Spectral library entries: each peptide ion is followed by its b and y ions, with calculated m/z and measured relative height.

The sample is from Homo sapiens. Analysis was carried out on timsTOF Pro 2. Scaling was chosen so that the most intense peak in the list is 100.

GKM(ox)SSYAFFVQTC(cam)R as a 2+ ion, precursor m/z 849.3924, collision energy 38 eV
(335.150, 100) [y2]
(564.256, 100) [y4]
(741.324, 88) [b7]
(1191.562, 86) [y9]
(888.392, 78) [b8]
(810.393, 66) [y6]
(1278.594, 64) [y10]
(670.286, 56) [b6]
(1134.529, 56) [b10]
(957.461, 41) [y7]
(333.159, 39) [b3]
(663.324, 39) [y5]
(1028.498, 36) [y8]
(420.191, 34) [b4]
(1035.460, 34) [b9]
(1512.661, 31) [y12]
(507.223, 22) [b5]
(1523.666, 19) [b13]
(436.197, 17) [y3]
(1365.626, 17) [y11]
(1262.587, 16) [b11]

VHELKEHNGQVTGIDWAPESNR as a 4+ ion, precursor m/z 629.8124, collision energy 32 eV
(602.289, 100) [y5]
(522.765, 33) [b9²⁺]
(301.648, 33) [y5²⁺]
(673.326, 32) [y6]
(240.134, 26) [b4²⁺]
(479.261, 23) [b4]
(505.237, 22) [y4]
(829.418, 20) [b15²⁺]
(987.501, 17) [b8]
(636.328, 17) [b11²⁺]
(366.177, 15) [b3]
(376.194, 15) [y3]
(487.720, 14) [y8²⁺]
(873.458, 13) [b7]
(771.905, 12) [b14²⁺]
(437.233, 11) [b7²⁺]
(715.363, 10) [b13²⁺]
(686.852, 9) [b12²⁺]
(586.794, 9) [b10²⁺]
(974.433, 7) [y8]
(672.831, 7) [y12²⁺]
(1271.649, 7) [b11]
(1044.522, 6) [b9]
(957.977, 6) [b17²⁺]
(859.406, 3) [y7]
(607.356, 3) [b5]

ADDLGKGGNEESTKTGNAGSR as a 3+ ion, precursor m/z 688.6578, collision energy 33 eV
(825.396, 100) [y17²⁺]
(662.322, 64) [y7]
(732.837, 43) [y15²⁺]
(561.274, 39) [y6]
(996.964, 39) [y20²⁺]
(1086.470, 32) [b11]

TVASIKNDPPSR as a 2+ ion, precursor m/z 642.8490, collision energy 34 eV
(456.257, 100) [y4]
(201.123, 38) [b2]
(714.414, 23) [b7]
(472.277, 22) [b5]
(829.441, 21) [b8]
(359.193, 16) [b4]
(685.326, 14) [y6]
(813.421, 13) [y7]
(1084.575, 13) [y10]
(359.204, 7) [y3]
(1013.537, 6) [y9]

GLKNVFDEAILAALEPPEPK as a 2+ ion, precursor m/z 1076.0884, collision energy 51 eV
(567.314, 100) [y5]
(1064.599, 30) [y10]
(512.319, 25) [b5]
(470.261, 23) [y4]
(659.388, 18) [b6]
(903.457, 16) [b8]
(299.208, 15) [b3]
(413.251, 13) [b4]
(696.356, 13) [y6]
(1492.789, 12) [y14]
(1377.762, 11) [y13]
(1177.683, 10) [y11]
(244.166, 9) [y2]
(774.414, 9) [b7]
(809.440, 8) [y7]
(1200.662, 8) [b11]
(1639.858, 8) [y15]
(880.477, 7) [y8]
(1087.578, 7) [b10]
(1271.699, 7) [b12]
(951.515, 6) [y9]
(1455.821, 4) [b14]
(1342.737, 3) [b13]
(1584.863, 3) [b15]

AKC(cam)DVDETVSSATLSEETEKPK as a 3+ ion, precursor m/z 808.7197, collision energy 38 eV
(372.261, 100) [y3]
(1406.701, 73) [y13]
(1161.600, 67) [y10]
(682.804, 63) [b13²⁺]
(602.351, 59) [y5]
(509.729, 57) [b9²⁺]
(574.265, 56) [b5]
(689.292, 56) [b6]
(925.947, 49) [y17²⁺]
(919.383, 47) [b8]
(753.388, 42) [y14²⁺]
(553.245, 27) [b10²⁺]
(1113.010, 24) [y20²⁺]
(360.170, 22) [b3]
(731.393, 22) [y6]
(947.468, 13) [y8]

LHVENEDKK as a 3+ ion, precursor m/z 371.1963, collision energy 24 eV
(381.685, 100) [y6²⁺]
(275.208, 88) [y2]
(350.219, 78) [b3]
(251.150, 50) [b2]
(633.320, 42) [y5]
(593.304, 40) [b5]
(519.277, 30) [y4]
(390.235, 30) [y3]
(479.261, 10) [b4]
(762.363, 10) [y6]

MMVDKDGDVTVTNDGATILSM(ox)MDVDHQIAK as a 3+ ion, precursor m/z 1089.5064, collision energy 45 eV
(873.432, 100) [y16²⁺]
(596.352, 70) [y5]
(646.797, 70) [b12²⁺]
(1453.181, 70) [y27²⁺]
(711.378, 65) [y6]
(1188.083, 58) [y22²⁺]
(1138.548, 53) [y21²⁺]
(777.327, 41) [b7]
(809.402, 36) [y14²⁺]
(1092.470, 35) [b10]
(605.279, 34) [b5]
(991.422, 31) [b9]
(810.447, 30) [y7]
(1403.666, 27) [y12]
(892.354, 23) [b8]
(1038.490, 18) [y19²⁺]
(1274.107, 15) [y24²⁺]
(1290.582, 15) [y11]
(463.241, 14) [y8²⁺]
(720.305, 14) [b6]
(1032.485, 14) [b20²⁺]

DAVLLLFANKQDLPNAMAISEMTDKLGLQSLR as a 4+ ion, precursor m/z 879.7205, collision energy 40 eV
(1094.577, 100) [y20²⁺]
(1216.120, 57) [y22²⁺]
(512.308, 54) [b5]
(399.224, 50) [b4]
(625.392, 46) [b6]
(565.830, 40) [y10²⁺]
(673.399, 39) [y6]
(1038.035, 37) [y19²⁺]
(932.487, 27) [y17²⁺]
(843.497, 26) [b8]
(914.578, 26) [y8]
(1441.805, 24) [b13]
(286.140, 11) [b3]
(896.968, 11) [y16²⁺]
(1261.693, 11) [y11]
(288.203, 10) [y2]
(786.483, 10) [y7]

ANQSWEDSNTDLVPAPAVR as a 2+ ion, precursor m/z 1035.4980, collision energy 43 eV
(610.367, 100) [y6]
(442.277, 58) [y4]
(709.436, 51) [y7]
(1038.594, 48) [y10]
(937.547, 44) [y9]
(1133.449, 25) [b10]
(1460.629, 22) [b13]
(1152.637, 19) [y11]
(1354.696, 9) [y13]

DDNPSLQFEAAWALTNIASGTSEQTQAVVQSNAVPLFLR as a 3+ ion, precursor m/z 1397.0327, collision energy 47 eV
(645.408, 100) [y5]
(642.273, 43) [b6]
(1243.716, 35) [y11]
(1372.733, 33) [y26²⁺]
(1408.251, 32) [y27²⁺]
(1374.596, 25) [b12]
(1501.291, 25) [y28²⁺]
(1152.103, 25) [y22²⁺]
(1117.480, 24) [b10]
(435.271, 17) [y3]
(288.203, 15) [y2]
(1144.647, 14) [y10]
(1413.821, 13) [y13]
(1016.589, 8) [y9]
(1188.517, 6) [b11]
(1342.784, 6) [y12]
(1445.633, 6) [b13]
(1659.765, 6) [b15]

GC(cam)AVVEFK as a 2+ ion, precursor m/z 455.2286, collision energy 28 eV
(294.181, 100) [y2]
(522.292, 77) [y4]
(692.398, 41) [y6]
(423.224, 39) [y3]
(621.361, 34) [y5]
(289.096, 19) [b3]
(218.059, 11) [b2]

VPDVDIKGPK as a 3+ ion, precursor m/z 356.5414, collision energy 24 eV
(244.166, 100) [y2]
(378.734, 100) [y7²⁺]
(301.187, 82) [y3]
(871.488, 47) [y8]
(657.393, 37) [y6]
(429.282, 30) [y4]
(767.430, 30) [b7]
(542.366, 28) [y5]

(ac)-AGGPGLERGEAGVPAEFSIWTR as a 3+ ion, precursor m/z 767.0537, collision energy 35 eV
(1106.563, 100) [y9]
(553.785, 26) [y9²⁺]
(809.430, 11) [y6]
(938.473, 11) [y7]
(1205.631, 10) [y10]
(276.167, 8) [y2]
(1037.501, 8) [b11]
(603.319, 7) [y10²⁺]
(1262.653, 6) [y11]
(462.246, 6) [y3]
(1009.510, 5) [y8]
(1333.690, 4) [y12]
(1036.532, 4) [y19²⁺]
(662.362, 2) [y5]